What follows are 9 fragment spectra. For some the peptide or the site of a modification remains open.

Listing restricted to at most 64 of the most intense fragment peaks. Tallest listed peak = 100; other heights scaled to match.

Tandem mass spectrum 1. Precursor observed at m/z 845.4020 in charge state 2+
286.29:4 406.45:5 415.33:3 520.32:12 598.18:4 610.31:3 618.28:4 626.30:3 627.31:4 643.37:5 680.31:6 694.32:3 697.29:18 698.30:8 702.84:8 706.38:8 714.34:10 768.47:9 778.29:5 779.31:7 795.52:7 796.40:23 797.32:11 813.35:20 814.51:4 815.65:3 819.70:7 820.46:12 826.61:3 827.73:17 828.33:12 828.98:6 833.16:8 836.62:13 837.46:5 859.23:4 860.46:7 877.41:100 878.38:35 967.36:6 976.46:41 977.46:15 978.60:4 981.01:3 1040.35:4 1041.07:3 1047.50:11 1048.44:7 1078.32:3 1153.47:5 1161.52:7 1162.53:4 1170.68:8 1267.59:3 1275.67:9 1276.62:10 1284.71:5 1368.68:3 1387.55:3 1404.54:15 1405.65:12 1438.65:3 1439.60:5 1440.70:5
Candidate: VWENNAVGNWNTASK
Estimated confidence: 99%
Alternative assignments: none close
What each peak is: [(877.41, "y8"), (976.46, "y9"), (878.38, "y8 M+1"), (796.40, "b7-NH3"), (813.35, "b7"), (697.29, "b6-NH3"), (1404.54, "y13"), (977.46, "y9 M+1"), (836.62, "p-H2O++"), (820.46, "y7"), (520.32, "y5"), (1405.65, "y13 M+1"), (1047.50, "y10"), (797.32, "b7-NH3 M+1"), (714.34, "b6"), (1275.67, "y12"), (702.84, "y13++"), (706.38, "y6"), (698.30, "b6-NH3 M+1"), (1170.68, "b10"), (795.52, "b7-H2O"), (1048.44, "y10 M+1"), (1161.52, "y11"), (860.46, "y8-NH3"), (967.36, "b9-NH3"), (1153.47, "b10-NH3"), (1284.71, "b11"), (1439.60, "b13-NH3"), (1440.70, "b13-NH3 M+1"), (643.37, "b5"), (286.29, "b2"), (1162.53, "y11 M+1"), (814.51, "b7 M+1"), (1387.55, "y13-NH3"), (1438.65, "b13-H2O"), (1267.59, "b11-NH3"), (1368.68, "b12-NH3"), (415.33, "b3"), (626.30, "b5-NH3")]

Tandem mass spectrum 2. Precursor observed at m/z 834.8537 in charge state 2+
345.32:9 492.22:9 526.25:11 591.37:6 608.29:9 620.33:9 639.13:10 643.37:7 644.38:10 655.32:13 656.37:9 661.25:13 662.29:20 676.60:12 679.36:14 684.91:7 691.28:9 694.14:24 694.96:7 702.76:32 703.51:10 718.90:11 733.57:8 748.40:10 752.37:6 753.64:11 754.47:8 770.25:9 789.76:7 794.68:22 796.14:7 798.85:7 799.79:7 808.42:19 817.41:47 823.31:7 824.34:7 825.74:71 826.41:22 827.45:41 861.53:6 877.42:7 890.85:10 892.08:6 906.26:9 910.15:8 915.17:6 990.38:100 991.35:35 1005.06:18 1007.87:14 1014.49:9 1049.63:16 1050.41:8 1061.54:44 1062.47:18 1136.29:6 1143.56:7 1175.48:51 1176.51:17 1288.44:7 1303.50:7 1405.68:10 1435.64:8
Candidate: TYTQNAYGDEYESK
Estimated confidence: 99%
Alternative assignments: none close
What each peak is: [(990.38, "y8"), (825.74, "p-H2O++"), (1175.48, "y10"), (1061.54, "y9"), (827.45, "y7"), (991.35, "y8 M+1"), (702.76, "y12++"), (662.29, "b6-NH3"), (1062.47, "y9 M+1"), (1176.51, "y10 M+1"), (679.36, "b6"), (655.32, "y5"), (661.25, "b6-H2O"), (526.25, "y4"), (608.29, "b5"), (770.25, "y6"), (1014.49, "b9"), (1435.64, "b12"), (824.34, "b7-H2O"), (1288.44, "b11-H2O"), (643.37, "y11-H2O++"), (1143.56, "b10"), (1303.50, "y11"), (591.37, "b5-NH3"), (752.37, "y6-H2O")]

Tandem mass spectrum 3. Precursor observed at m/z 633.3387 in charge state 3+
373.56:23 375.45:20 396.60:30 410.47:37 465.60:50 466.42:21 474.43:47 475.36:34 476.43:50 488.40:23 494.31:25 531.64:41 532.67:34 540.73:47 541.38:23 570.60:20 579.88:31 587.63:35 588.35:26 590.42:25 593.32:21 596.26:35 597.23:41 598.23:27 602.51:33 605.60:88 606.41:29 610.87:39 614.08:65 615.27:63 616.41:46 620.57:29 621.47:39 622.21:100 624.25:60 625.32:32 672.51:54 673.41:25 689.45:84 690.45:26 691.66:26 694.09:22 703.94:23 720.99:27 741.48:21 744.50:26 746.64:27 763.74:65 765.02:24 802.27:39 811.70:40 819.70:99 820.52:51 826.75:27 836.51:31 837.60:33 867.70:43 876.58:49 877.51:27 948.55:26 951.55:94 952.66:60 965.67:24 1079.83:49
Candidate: KNQSTLFQDFSQTILK
Estimated confidence: 99%
Alternative assignments: none close
What each peak is: [(951.55, "y8"), (605.60, "b10++"), (689.45, "y6"), (614.08, "y10++"), (763.74, "b13++"), (952.66, "y8 M+1"), (672.51, "b6"), (476.43, "y8++"), (876.58, "b15++"), (1079.83, "y9"), (540.73, "y9++"), (474.43, "y4"), (410.47, "b7++"), (602.51, "y5"), (836.51, "y7"), (720.99, "y12++"), (690.45, "y6 M+1"), (673.41, "b6 M+1"), (541.38, "b5-H2O"), (703.94, "b12-H2O++"), (373.56, "y3")]

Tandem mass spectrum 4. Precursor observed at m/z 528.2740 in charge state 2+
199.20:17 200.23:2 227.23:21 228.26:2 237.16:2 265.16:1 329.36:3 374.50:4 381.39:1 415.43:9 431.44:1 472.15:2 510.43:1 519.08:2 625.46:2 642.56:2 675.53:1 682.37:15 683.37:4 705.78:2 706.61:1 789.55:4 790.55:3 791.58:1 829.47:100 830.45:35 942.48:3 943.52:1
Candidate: ILFGEDSFK
Estimated confidence: 99%
Alternative assignments: none close
What each peak is: [(829.47, "y7"), (830.45, "y7 M+1"), (227.23, "b2"), (199.20, "a2"), (682.37, "y6"), (415.43, "y7++"), (374.50, "b3"), (683.37, "y6 M+1"), (942.48, "y8"), (943.52, "y8 M+1")]

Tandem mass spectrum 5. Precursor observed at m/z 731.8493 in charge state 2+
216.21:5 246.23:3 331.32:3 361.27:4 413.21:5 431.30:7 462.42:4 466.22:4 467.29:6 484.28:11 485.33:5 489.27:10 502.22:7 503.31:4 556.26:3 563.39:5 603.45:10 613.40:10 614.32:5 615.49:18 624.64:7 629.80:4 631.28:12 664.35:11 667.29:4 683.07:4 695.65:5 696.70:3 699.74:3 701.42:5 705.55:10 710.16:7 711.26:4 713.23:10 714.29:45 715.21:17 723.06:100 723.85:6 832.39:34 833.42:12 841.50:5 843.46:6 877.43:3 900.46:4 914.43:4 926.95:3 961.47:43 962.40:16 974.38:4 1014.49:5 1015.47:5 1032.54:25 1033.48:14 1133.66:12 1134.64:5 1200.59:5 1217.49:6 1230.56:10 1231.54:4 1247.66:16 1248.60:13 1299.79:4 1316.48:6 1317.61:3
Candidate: SQNTAETQNGWVK
Estimated confidence: 99%
Alternative assignments: none close
What each peak is: [(723.06, "p-H2O++"), (714.29, "b7-H2O"), (961.47, "y8"), (832.39, "y7"), (1032.54, "y9"), (615.49, "y11-H2O++"), (715.21, "b7-H2O M+1"), (1247.66, "y11"), (962.40, "y8 M+1"), (1033.48, "y9 M+1"), (1248.60, "y11 M+1"), (631.28, "b6"), (833.42, "y7 M+1"), (1133.66, "y10"), (484.28, "b5-H2O"), (1230.56, "y11-NH3"), (603.45, "y5"), (613.40, "b6-H2O"), (489.27, "y4"), (502.22, "b5"), (431.30, "b4"), (843.46, "b8-NH3"), (1217.49, "b11"), (1316.48, "b12"), (1134.64, "y10 M+1"), (413.21, "b4-H2O"), (1200.59, "b11-NH3"), (216.21, "b2"), (1231.54, "y11-NH3 M+1"), (974.38, "b9"), (1317.61, "b12 M+1"), (246.23, "y2")]

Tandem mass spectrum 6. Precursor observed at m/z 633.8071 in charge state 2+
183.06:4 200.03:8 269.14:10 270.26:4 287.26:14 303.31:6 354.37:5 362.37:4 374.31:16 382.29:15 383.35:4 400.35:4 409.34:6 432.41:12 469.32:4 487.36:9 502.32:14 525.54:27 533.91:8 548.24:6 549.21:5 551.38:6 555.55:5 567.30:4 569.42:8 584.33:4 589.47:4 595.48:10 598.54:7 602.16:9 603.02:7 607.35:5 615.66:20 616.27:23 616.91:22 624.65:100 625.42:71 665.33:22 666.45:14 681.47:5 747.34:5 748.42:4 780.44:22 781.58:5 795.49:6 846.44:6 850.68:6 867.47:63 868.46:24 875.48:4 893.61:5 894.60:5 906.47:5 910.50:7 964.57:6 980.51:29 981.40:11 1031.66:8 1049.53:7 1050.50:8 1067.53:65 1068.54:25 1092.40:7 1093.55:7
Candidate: AQSLSDYQAQR
Estimated confidence: 99%
Alternative assignments: none close
What each peak is: [(624.65, "p-H2O++"), (1067.53, "y9"), (867.47, "y7"), (980.51, "y8"), (525.54, "y9-H2O++"), (1068.54, "y9 M+1"), (868.46, "y7 M+1"), (780.44, "y6"), (665.33, "y5"), (374.31, "y3"), (382.29, "b4-H2O"), (502.32, "y4"), (287.26, "b3"), (981.40, "y8 M+1"), (269.14, "b3-H2O"), (487.36, "b5"), (1050.50, "y9-NH3"), (200.03, "b2"), (598.54, "y10++"), (1049.53, "y9-H2O"), (1092.40, "b10"), (303.31, "y2"), (964.57, "b9"), (747.34, "b7-H2O"), (781.58, "y6 M+1"), (584.33, "b6-H2O"), (183.06, "b2-NH3"), (400.35, "b4"), (469.32, "b5-H2O"), (875.48, "b8-H2O")]

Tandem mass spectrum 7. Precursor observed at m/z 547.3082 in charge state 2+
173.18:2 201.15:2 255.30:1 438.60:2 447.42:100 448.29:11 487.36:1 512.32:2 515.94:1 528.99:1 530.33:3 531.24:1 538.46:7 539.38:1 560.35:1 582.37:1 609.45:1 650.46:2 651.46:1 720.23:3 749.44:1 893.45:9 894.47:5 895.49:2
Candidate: SIPTLM[Oxidation]IFR
Estimated confidence: 65%
Alternative assignments: none close
What each peak is: [(447.42, "y7++"), (893.45, "y7"), (538.46, "p-H2O++"), (894.47, "y7 M+1")]

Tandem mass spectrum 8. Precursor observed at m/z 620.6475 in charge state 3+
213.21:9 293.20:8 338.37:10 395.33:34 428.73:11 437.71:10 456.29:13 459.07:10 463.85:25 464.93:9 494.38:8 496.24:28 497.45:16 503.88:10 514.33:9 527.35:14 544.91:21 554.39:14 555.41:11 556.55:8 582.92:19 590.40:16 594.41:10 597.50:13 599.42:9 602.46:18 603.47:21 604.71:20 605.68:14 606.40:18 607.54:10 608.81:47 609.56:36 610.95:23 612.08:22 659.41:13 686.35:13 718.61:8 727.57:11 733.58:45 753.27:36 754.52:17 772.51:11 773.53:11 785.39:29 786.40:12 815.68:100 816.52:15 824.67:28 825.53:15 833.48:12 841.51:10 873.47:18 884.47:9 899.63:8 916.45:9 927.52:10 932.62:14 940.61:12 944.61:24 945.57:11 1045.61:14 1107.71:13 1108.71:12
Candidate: LVGFNQLTAYEQTGYR
Estimated confidence: 99%
Alternative assignments: none close
What each peak is: [(733.58, "b13++"), (753.27, "y6"), (395.33, "y3"), (824.67, "y14++"), (496.24, "y4"), (944.61, "b9"), (544.91, "y9++"), (873.47, "b8"), (554.39, "b10++"), (1107.71, "b10"), (659.41, "b6"), (945.57, "b9 M+1"), (772.51, "b7"), (338.37, "y2"), (213.21, "b2"), (916.45, "y7"), (514.33, "b5-NH3"), (494.38, "y8++")]

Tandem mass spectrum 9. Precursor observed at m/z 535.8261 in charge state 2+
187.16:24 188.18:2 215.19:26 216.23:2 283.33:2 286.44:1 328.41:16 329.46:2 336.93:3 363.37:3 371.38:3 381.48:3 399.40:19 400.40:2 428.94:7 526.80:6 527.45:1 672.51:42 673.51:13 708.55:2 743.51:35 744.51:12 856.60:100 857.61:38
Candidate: TLLAPIVSEK
Estimated confidence: 90%
Alternative assignments: none close
What each peak is: [(856.60, "y8"), (672.51, "y6"), (857.61, "y8 M+1"), (743.51, "y7"), (215.19, "b2"), (187.16, "a2"), (399.40, "b4"), (328.41, "b3"), (673.51, "y6 M+1"), (744.51, "y7 M+1"), (428.94, "y8++"), (526.80, "p-H2O++"), (363.37, "y3"), (371.38, "a4"), (336.93, "y6++"), (381.48, "b4-H2O"), (708.55, "b7"), (400.40, "b4 M+1")]

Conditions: The study's record names Bathymodiolus thermophilus and Bathymodiolus azoricus. Conditions of this sample: material: gill tissue. The protease used was trypsin. Fragments were measured at unit resolution, so match them within 0.5 m/z.